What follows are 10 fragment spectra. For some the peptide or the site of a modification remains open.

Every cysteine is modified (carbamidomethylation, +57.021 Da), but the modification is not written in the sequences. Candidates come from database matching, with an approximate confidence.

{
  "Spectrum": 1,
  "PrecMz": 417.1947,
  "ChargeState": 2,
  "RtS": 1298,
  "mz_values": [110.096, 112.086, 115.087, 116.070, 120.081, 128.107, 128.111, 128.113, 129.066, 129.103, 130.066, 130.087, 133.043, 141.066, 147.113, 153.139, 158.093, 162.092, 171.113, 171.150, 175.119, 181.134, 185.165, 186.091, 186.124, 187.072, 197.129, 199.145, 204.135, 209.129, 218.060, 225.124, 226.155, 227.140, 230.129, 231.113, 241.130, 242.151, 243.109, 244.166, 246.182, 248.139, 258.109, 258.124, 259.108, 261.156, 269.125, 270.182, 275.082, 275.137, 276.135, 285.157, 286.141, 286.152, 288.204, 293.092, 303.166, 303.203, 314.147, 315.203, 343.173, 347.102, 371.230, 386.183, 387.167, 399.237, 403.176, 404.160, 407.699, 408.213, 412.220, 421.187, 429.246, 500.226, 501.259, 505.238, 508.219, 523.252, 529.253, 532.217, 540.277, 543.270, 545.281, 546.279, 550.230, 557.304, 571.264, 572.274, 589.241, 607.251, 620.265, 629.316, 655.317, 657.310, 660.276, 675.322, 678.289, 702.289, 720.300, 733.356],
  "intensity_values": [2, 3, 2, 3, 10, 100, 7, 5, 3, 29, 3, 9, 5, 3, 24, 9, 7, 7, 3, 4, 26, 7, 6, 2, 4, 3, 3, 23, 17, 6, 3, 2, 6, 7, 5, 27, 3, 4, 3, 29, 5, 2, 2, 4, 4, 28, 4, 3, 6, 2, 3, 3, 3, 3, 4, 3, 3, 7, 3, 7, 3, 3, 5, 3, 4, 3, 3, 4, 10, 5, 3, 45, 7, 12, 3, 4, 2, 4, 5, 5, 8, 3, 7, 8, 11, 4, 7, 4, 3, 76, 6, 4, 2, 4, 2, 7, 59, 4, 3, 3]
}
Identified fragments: 147.11 y1 +K, 204.14 y2 +G, 261.16 y3 +G, 421.19 y4 +C, 550.23 y5 +E, 607.25 y6 +G, 678.29 y7 +A, 227.14 b2 +[Acetyl]-LA, 129.10 y1-H2O, 130.09 y1-NH3, 186.12 y2-H2O, 403.18 y4-H2O, 404.16 y4-NH3, 532.22 y5-H2O, 589.24 y6-H2O, 660.28 y7-H2O, 209.13 b2-H2O, 128.11 a1, 199.15 a2, 129.07 internal AG, 187.07 internal GE, 218.06 internal CG, 258.11 internal AGE, 275.08 internal CGG, 347.10 internal GEC, 133.04 imm(C(cam))
Best candidate: [Acetyl]-LAGECGGK
Est. probability: 0.99
Chemical formula: C33H56N10O13S | Theoretical neutral mass: 832.3749 Da | Residues the ladder does not order: none

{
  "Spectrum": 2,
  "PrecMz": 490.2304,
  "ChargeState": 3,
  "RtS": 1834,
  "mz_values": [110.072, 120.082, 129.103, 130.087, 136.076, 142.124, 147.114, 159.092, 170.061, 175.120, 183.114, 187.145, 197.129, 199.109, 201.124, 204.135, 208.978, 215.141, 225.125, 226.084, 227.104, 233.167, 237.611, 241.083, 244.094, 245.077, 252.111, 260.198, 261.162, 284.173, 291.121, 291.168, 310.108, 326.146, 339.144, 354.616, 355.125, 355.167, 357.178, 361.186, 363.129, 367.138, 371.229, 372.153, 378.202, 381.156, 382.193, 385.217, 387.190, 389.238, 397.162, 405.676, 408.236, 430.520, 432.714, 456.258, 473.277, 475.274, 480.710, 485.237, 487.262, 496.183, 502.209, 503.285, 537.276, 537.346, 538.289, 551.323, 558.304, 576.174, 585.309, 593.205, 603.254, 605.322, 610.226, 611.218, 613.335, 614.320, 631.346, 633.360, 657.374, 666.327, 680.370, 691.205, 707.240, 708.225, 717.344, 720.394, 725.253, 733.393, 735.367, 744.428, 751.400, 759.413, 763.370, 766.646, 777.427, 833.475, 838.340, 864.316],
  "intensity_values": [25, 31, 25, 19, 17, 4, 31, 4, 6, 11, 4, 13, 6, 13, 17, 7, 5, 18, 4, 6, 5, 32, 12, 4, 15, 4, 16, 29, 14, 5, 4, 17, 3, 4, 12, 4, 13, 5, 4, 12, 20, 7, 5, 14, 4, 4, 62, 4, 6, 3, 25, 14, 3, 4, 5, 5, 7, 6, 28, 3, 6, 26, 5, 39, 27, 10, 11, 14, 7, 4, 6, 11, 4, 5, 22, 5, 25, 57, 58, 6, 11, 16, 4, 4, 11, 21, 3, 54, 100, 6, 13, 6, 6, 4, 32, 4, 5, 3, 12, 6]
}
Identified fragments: 147.11 y1 +K, 260.20 y2 +I, 389.24 y3 +E, 503.29 y4 +N, 631.35 y5 +Q, 744.43 y6 +L, 367.14 b3 +N[Deamidated]NH, 496.18 b4 +E, 610.23 b5 +N, 725.25 b6 +D, 363.13 b6++, 838.34 b7 +L, 129.10 y1-H2O, 130.09 y1-NH3, 371.23 y3-H2O, 613.34 y5-H2O, 614.32 y5-NH3, 593.21 b5-NH3, 707.24 b6-H2O, 708.23 b6-NH3, 354.62 b6-NH3++, 339.14 a3, 357.18 internal DLQ, 372.15 internal QNE, 381.16 internal NHE, 485.24 internal LQNE, 110.07 imm(H)
Best candidate: N[Deamidated]NHENDLQNEIK
Est. probability: 0.50
Close rivals: NN[Deamidated]HENDLQNEIK (prob. 0.45)
The fragments leave the site open.

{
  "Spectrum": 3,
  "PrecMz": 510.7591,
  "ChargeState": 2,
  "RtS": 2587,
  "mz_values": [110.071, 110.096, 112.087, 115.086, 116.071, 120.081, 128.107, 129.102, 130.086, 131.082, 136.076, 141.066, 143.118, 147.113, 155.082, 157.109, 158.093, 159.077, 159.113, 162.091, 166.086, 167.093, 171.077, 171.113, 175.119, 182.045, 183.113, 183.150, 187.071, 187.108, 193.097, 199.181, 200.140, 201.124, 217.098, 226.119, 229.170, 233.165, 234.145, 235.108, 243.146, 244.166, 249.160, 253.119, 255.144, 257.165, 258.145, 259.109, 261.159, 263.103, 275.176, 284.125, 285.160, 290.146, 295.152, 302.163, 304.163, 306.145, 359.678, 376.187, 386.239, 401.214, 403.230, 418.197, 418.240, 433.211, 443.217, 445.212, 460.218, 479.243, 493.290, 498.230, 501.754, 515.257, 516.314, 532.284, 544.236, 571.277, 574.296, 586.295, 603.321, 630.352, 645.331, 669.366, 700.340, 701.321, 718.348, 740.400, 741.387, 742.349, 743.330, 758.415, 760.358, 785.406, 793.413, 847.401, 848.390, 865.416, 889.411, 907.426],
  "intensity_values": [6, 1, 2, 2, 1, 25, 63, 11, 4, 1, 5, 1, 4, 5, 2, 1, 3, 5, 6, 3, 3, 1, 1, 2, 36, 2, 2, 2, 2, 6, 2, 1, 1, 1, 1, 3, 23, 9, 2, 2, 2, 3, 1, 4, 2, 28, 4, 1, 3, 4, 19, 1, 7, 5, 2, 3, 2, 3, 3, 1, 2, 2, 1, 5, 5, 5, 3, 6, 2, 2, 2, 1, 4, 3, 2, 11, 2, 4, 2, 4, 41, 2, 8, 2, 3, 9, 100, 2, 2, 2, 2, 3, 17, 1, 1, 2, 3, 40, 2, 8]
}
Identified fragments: 175.12 y1 +R, 290.15 y2 +D, 418.24 y3 +K, 532.28 y4 +N, 603.32 y5 +A, 302.16 y5++, 718.35 y6 +D, 359.68 y6++, 865.42 y7 +F, 433.21 y7++, 418.20 b3 +[Acetyl]-LFD, 157.11 y1-H2O, 158.09 y1-NH3, 401.21 y3-NH3, 515.26 y4-NH3, 586.30 y5-NH3, 700.34 y6-H2O, 701.32 y6-NH3, 847.40 y7-H2O, 848.39 y7-NH3, 285.16 b2-H2O, 128.11 a1, 275.18 a2, 501.75 precursor-H2O++, 159.08 internal DA-CO, 187.07 internal DA, 235.11 internal FD-CO, 243.15 internal NK, 263.10 internal FD, 112.09 imm(R-NH3), 120.08 imm(F)
Best candidate: [Acetyl]-LFDANKDR
Est. probability: 0.99
Chemical formula: C44H69N13O15 | Theoretical neutral mass: 1019.5036 Da | Residues the ladder does not order: none

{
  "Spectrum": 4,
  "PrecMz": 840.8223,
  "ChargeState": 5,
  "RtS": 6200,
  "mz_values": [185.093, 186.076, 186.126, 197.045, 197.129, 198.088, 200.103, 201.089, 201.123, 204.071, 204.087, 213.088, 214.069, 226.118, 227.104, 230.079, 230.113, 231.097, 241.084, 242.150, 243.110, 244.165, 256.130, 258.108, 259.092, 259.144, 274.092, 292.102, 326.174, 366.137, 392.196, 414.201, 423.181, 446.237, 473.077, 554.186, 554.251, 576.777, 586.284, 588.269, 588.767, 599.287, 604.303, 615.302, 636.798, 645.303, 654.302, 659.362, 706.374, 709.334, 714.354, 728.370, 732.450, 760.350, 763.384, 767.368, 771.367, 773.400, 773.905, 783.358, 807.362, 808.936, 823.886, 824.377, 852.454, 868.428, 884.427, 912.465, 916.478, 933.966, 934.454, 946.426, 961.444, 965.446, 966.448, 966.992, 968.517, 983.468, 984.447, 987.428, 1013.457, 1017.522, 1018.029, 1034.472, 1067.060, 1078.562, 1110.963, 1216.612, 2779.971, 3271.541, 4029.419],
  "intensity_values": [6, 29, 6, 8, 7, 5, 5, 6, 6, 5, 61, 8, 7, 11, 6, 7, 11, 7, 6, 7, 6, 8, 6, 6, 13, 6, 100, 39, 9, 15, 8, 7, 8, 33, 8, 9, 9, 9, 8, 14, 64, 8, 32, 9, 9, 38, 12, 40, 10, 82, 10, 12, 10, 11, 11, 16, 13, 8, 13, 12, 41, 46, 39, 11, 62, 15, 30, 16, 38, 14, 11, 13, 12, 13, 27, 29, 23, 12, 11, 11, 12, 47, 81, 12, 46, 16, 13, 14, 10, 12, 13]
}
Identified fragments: 659.36 y12++, 773.40 y14++ +EV, 808.94 y15++ +A, 852.45 y16++ +S, 916.48 y17++ +Q, 966.99 y18++ +T, 1017.52 y19++ +T, 1067.06 y20++ +V, 259.09 b2 +EE, 615.30 b5 +LDK, 654.30 b10++, 984.45 b16++, 241.08 b2-H2O, 760.35 b6-H2O, 946.43 b7-H2O, 645.30 b10-H2O++, 231.10 a2, 200.10 internal GAA, 773.91 y14++ 13C, 1018.03 y19++ 13C
Best candidate: EELDKYWSQQIEESTTVVTTQSAEVGAAETTLTELRR at M+1
Est. probability: 0.90
Chemical formula: C179H288N48O68 | Theoretical neutral mass: 4198.0554 Da | Residues the ladder does not order: L3-K5, Y6-Q10, I11-T16, E24-V25, G26-R37

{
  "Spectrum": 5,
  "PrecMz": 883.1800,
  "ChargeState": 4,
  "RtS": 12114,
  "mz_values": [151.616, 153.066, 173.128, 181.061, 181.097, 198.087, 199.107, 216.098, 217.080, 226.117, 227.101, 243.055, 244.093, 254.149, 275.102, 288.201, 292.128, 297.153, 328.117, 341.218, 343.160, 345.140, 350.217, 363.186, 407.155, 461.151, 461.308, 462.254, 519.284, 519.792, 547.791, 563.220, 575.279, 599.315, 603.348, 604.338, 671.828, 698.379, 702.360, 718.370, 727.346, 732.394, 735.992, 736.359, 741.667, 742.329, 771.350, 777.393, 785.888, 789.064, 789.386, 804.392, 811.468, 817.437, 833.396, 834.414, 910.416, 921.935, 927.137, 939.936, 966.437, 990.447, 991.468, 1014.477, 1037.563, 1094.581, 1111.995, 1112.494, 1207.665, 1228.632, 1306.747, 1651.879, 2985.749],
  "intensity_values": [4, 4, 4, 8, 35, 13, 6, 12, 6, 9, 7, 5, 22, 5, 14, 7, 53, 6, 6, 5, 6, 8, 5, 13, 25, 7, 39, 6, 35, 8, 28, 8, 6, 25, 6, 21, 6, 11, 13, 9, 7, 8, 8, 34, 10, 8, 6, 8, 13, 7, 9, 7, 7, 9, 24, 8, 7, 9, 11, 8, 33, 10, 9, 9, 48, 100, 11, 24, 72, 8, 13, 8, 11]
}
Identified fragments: 363.19 y3 +SEK, 462.25 y4 +V, 599.32 y5 +H, 698.38 y6 +V, 811.47 y7 +L, 1037.56 y9 +PE, 519.28 y9++, 1094.58 y10 +G, 547.79 y10++, 1207.67 y11 +I, 604.34 y11++, 1306.75 y12 +V, 1651.88 y15 +TN[Deamidated]E, 1228.63 y22++, 292.13 b2 +YQ, 407.16 b3 +D, 939.94 b16++, 990.45 b17++ +T, 1112.49 b19++ +N[Deamidated]E, 817.44 y15-H2O++, 275.10 b2-NH3, 181.10 internal TP-H2O, 199.11 internal TP, 216.10 internal QD-CO, 217.08 internal DT, 226.12 internal PQ, 227.10 internal PE, 244.09 internal QD, 350.22 internal LVH, 461.15 internal DEDT, 702.36 internal PPQEHI
Best candidate: YQDEDTPPQEHISPQITN[Deamidated]EVIGPELVHVSEK
Est. probability: 0.65
Close rivals: YQDEDTPPQEHISPQ[Deamidated]ITNEVIGPELVHVSEK (prob. 0.15)
The fragments leave the site open.

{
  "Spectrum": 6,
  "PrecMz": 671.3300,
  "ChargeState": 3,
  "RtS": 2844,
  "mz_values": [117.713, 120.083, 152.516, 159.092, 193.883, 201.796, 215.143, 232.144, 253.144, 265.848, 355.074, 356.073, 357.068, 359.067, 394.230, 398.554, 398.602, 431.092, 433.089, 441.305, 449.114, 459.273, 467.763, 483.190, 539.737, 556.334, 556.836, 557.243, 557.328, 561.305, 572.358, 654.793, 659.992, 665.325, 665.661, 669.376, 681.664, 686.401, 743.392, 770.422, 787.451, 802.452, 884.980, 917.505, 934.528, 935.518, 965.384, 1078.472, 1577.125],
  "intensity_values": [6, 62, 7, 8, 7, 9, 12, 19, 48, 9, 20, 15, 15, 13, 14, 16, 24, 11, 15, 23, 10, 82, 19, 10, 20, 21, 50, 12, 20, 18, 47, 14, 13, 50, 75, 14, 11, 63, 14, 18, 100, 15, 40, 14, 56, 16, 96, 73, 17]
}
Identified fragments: 232.14 y2 +GR, 459.27 y4 +NL, 572.36 y5 +L, 686.40 y6 +N, 787.45 y7 +T, 394.23 y7++, 934.53 y8 +F, 467.76 y8++, 965.38 b9, 483.19 b9++, 1078.47 b10 +L, 539.74 b10++, 669.38 y6-NH3, 770.42 y7-NH3, 917.51 y8-NH3, 654.79 b12-H2O++, 665.33 precursor-H2O+++, 665.66 precursor-NH3+++, 120.08 imm(F)
Best candidate: KDSDTESSDLFTNLNLGR
Est. probability: 0.90
Chemical formula: C83H134N24O34 | Theoretical neutral mass: 2010.9494 Da | Residues the ladder does not order: K1-D9, N15-L16, G17-R18

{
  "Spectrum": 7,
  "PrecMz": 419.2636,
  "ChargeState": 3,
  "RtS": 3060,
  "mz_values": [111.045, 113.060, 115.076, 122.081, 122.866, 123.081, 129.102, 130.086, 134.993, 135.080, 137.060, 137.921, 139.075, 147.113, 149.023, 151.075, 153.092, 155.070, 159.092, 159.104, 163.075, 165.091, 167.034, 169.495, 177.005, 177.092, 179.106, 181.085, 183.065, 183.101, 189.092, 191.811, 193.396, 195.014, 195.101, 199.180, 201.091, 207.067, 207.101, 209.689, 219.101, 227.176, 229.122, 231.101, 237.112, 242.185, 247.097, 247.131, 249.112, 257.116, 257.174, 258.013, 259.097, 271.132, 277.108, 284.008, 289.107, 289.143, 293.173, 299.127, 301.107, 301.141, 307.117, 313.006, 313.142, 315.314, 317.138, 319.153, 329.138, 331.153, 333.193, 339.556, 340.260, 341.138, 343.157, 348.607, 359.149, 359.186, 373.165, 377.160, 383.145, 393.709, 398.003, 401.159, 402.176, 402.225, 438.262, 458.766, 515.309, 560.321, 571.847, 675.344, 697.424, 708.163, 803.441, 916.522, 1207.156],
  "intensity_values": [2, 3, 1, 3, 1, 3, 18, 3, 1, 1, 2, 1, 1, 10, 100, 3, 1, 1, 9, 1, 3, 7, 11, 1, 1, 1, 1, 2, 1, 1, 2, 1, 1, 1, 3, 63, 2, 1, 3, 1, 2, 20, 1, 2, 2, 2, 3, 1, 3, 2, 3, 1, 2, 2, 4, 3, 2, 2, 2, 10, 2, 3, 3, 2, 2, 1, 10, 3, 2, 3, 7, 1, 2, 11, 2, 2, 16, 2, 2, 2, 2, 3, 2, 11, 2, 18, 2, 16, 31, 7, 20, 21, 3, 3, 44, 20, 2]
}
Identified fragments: 147.11 y1 +K, 333.19 y2 +W, 560.32 y4 +NL, 675.34 y5 +D, 803.44 y6 +K, 402.23 y6++, 916.52 y7 +L, 458.77 y7++, 515.31 y8++ +L, 571.85 y9++ +L, 227.18 b2 +LL, 340.26 b3 +L, 129.10 y1-H2O, 130.09 y1-NH3, 393.71 y6-NH3++, 199.18 a2, 242.19 internal LK, 159.09 imm(W)
Best candidate: LLLLKDNLWK
Est. probability: 0.99
Chemical formula: C61H102N14O14 | Theoretical neutral mass: 1254.7700 Da | Residues the ladder does not order: N7-L8

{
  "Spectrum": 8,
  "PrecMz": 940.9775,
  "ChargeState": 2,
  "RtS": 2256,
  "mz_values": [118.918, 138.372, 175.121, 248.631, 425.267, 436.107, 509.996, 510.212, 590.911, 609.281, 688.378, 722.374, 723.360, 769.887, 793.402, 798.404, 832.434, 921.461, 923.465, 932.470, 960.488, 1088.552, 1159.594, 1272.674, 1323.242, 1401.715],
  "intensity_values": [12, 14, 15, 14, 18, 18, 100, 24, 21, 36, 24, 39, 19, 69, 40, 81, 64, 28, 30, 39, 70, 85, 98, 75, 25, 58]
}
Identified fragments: 175.12 y1 +R, 688.38 y6, 832.43 y8 +GS, 960.49 y9 +Q, 1088.55 y10 +Q, 1159.59 y11 +A, 1272.67 y12 +L, 1401.72 y13 +E, 769.89 y14++ +H, 798.40 y15++ +G, 609.28 b5, 722.37 b6 +L, 793.40 b7 +A, 921.46 b8 +Q, 932.47 precursor-NH3++, 510.21 internal WGHE
Best candidate: VWGHELAQQGSSLAQNR
Est. probability: 0.99
Chemical formula: C80H125N27O26 | Theoretical neutral mass: 1879.9289 Da | Residues the ladder does not order: V1-W2, G10-S11, S12-N16

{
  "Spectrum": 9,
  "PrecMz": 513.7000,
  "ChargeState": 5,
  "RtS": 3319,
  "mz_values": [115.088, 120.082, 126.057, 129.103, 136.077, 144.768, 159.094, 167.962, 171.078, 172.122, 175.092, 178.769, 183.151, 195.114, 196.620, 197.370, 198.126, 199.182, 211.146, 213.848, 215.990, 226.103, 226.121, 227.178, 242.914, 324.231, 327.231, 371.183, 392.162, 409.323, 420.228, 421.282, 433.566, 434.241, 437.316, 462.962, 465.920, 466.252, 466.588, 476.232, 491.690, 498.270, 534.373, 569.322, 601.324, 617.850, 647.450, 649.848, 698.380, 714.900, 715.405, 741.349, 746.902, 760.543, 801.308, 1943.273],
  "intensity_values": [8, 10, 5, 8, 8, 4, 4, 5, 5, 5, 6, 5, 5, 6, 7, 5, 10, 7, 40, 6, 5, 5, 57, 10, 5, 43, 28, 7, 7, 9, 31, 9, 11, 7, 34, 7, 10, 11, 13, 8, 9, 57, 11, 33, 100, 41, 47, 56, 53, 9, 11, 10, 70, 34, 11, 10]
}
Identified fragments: 476.23 y4, 741.35 y6 +HQ, 371.18 y6++, 601.32 y10++, 649.85 y11++ +P, 433.57 y11+++, 698.38 y12++ +P, 465.92 y12+++, 746.90 y13++ +P, 498.27 y13+++, 211.15 b2 +LP, 324.23 b3 +L, 437.32 b4 +L, 534.37 b5 +P, 647.45 b6 +L, 760.54 b7 +L, 569.32 y10-CH4SO++, 617.85 y11-CH4SO++, 714.90 y13-CH4SO++, 183.15 a2, 409.32 a4, 195.11 internal PP, 198.13 internal PQ-CO, 199.18 internal LL-CO, 226.12 internal PQ, 227.18 internal LL, 420.23 internal PQPP, 421.28 internal PLLP, 466.25 y12+++ 13C, 466.59 y12+++ 13C2, 715.41 y13-CH4SO++ 13C
Best candidate: LPLLPLLSPQPPPPILHHQGM[Oxidation]PR
Est. probability: 0.99
Chemical formula: C120H194N32O28S | Theoretical neutral mass: 2563.4461 Da | Residues the ladder does not order: L1-P2, S8-Q10, P14-H17, H18-Q19, G20-R23

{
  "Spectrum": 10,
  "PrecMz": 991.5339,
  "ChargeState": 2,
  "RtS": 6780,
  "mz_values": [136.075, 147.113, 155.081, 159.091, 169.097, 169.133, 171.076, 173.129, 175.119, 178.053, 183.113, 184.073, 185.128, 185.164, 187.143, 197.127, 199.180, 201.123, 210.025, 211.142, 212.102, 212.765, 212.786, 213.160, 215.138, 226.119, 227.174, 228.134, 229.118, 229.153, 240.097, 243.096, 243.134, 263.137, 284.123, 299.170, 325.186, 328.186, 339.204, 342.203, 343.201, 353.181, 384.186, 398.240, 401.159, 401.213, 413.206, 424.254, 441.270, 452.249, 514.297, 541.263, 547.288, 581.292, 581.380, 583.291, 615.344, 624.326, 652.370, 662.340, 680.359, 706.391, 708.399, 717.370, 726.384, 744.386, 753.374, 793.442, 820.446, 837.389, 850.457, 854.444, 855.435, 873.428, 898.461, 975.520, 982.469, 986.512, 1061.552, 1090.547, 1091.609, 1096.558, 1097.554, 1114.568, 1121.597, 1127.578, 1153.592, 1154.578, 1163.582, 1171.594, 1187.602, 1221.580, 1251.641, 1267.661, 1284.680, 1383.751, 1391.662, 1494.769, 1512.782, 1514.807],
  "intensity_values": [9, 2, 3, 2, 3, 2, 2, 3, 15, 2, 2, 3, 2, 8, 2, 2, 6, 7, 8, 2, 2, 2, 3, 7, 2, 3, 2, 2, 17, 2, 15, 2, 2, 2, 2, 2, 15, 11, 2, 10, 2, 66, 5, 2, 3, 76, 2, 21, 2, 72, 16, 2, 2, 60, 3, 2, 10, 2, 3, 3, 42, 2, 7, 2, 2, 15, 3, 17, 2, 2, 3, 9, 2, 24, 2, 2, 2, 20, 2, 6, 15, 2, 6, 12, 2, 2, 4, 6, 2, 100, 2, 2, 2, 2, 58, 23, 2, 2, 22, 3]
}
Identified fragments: 175.12 y1 +R, 401.21 y3 +PE, 514.30 y4 +L, 615.34 y5 +T, 744.39 y6 +E, 873.43 y7 +E, 986.51 y8 +L, 1114.57 y9 +Q, 1171.59 y10 +G, 1284.68 y11 +I, 1383.75 y12 +V, 1512.78 y13 +E, 384.19 y3-NH3, 1096.56 y9-H2O, 1097.55 y9-NH3, 1494.77 y13-H2O, 240.10 b2-NH3, 353.18 b3-NH3, 452.25 b4-NH3, 581.29 b5-NH3, 680.36 b6-NH3, 793.44 b7-NH3, 850.46 b8-NH3, 1091.61 b10-NH3, 185.16 internal LV-CO, 187.14 internal TL-CO, 197.13 internal TL-H2O, 201.12 internal VE-CO, 211.14 internal LP, 213.16 internal LV, 215.14 internal TL, 229.12 internal VE, 243.13 internal LE, 299.17 internal IGQ, 328.19 internal VEV, 342.20 internal LVE, 398.24 internal VIGQ, 441.27 internal LVEV
Best candidate: QQLVEVIGQLEETLPER at M+1
Est. probability: 0.50
Close rivals: Q[Deamidated]QLVEVIGQLEETLPER (prob. 0.40)
The extra dalton could be deamidation or an isotope peak.

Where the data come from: Material from Homo sapiens was analysed. The peptides come from proteins digested with trypsin. Note that fragmentation was by HCD.